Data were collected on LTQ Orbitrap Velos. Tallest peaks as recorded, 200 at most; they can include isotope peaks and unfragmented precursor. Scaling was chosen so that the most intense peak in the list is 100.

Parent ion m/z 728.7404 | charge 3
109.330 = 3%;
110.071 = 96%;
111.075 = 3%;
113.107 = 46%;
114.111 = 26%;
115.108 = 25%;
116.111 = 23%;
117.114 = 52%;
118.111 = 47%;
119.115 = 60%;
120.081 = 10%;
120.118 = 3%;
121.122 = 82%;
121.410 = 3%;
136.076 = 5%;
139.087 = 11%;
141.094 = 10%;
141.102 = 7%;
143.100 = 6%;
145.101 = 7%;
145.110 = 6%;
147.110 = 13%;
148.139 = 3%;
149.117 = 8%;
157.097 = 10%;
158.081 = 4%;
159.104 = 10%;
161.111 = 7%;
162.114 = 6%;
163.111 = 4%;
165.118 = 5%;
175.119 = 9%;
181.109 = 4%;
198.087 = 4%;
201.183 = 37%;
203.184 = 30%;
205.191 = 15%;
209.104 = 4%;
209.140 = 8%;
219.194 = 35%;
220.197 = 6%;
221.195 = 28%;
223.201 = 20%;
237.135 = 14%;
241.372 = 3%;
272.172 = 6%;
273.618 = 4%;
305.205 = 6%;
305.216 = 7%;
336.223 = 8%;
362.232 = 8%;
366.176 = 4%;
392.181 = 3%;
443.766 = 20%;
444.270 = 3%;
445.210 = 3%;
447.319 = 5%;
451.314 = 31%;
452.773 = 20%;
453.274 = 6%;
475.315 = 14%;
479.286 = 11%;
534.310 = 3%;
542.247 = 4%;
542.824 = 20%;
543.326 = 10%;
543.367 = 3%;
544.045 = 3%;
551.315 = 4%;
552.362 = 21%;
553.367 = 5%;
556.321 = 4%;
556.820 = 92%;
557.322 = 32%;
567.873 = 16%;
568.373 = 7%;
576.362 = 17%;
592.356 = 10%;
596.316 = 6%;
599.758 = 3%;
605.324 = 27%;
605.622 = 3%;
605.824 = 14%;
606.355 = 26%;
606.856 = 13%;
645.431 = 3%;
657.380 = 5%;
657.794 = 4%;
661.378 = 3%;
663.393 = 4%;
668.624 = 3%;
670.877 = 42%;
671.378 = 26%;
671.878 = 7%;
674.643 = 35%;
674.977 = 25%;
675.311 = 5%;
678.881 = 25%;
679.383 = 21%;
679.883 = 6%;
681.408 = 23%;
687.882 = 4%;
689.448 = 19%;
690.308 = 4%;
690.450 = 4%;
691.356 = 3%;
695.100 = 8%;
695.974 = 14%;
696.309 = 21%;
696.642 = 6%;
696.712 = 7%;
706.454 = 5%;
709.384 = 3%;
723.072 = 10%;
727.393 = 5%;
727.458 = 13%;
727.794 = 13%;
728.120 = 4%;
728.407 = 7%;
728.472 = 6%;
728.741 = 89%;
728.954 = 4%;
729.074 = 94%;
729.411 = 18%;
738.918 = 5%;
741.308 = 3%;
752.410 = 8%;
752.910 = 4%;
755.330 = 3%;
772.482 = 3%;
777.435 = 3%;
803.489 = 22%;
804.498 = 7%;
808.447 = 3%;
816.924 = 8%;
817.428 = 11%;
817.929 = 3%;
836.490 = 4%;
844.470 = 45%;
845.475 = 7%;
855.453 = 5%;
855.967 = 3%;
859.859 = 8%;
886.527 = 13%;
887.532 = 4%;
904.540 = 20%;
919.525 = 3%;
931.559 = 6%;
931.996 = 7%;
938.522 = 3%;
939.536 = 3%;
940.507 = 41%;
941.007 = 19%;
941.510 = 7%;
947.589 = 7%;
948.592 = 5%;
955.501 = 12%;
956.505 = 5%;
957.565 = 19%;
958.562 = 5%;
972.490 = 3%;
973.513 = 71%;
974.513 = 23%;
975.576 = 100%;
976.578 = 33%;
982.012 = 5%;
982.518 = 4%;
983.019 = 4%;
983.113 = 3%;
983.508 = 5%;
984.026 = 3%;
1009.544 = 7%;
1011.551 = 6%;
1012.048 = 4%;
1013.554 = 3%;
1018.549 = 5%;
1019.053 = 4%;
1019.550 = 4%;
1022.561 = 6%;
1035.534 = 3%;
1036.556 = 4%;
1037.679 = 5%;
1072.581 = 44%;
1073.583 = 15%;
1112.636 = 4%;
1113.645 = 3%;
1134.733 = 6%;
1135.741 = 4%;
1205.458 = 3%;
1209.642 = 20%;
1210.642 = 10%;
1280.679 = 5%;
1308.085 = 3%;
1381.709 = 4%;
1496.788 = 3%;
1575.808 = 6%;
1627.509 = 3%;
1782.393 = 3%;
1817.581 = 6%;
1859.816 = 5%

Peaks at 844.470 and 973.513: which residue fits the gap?
Spacing 129.043 -> glutamate (E), residue mass 129.043.

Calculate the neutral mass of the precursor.
2183.199 Da = 3 × (m/z − 1.00728).

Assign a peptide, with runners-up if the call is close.
(+304.21)-GITINTAHVEYETK(+304.21)
Match confidence: secure, 99%
Also possible: none close

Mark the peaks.
H immonium = 110.071; H immonium isotope = 111.075; reporter = 113.107; reporter = 114.111; reporter = 115.108; reporter = 116.111; reporter = 117.114; reporter = 118.111; reporter = 119.115; reporter = 120.118; reporter = 121.122; Y immonium = 136.076; AH-CO internal = 181.109; AH internal = 209.104; HV-CO internal = 209.140; HV internal = 237.135; tag ion = 305.216; b1 = 362.232; HVE internal = 366.176; VEY internal = 392.181; a2 = 447.319; y1 = 451.314; b2 = 475.315; y2 = 552.362; y2 isotope = 553.367; b8++ = 556.820; b8++ isotope = 557.322; b3 = 576.362; y7-H2O++ = 596.316; y7++ = 605.324; y7++ isotope = 605.824; b9++ = 606.355; b9++ isotope = 606.856; y3-H2O = 663.393; b10++ = 670.877; b10++ isotope = 671.378; b10++ 2nd isotope = 671.878; y3 = 681.408; b4 = 689.448; b4 isotope = 690.450; precursor-NH3+++ = 723.072; precursor+++ = 728.741; precursor+++ isotope = 729.074; precursor+++ 2nd isotope = 729.411; b11++ = 752.410; b11++ isotope = 752.910; b5 = 803.489; b5 isotope = 804.498; b12++ = 816.924; b12++ isotope = 817.428; b12++ 2nd isotope = 817.929; y4 = 844.470; y4 isotope = 845.475; y12++ = 855.453; y12++ isotope = 855.967; b6-H2O = 886.527; b6-H2O isotope = 887.532; b6 = 904.540; a7 = 947.589; a7 isotope = 948.592; y5-H2O = 955.501; y5-H2O isotope = 956.505; b7-H2O = 957.565; b7-H2O isotope = 958.562; y5 = 973.513; y5 isotope = 974.513; b7 = 975.576; b7 isotope = 976.578; y6 = 1072.581; y6 isotope = 1073.583; b8 = 1112.636; b8 isotope = 1113.645; y7 = 1209.642; y7 isotope = 1210.642; y8 = 1280.679

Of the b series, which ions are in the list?
b1, b2, b3, b4, b5, b6, b7, b8, b9, b10, b11 and b12.

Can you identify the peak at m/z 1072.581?
m/z 1072.581 is y6: the last 6 residues (VEYETK), charge 1+.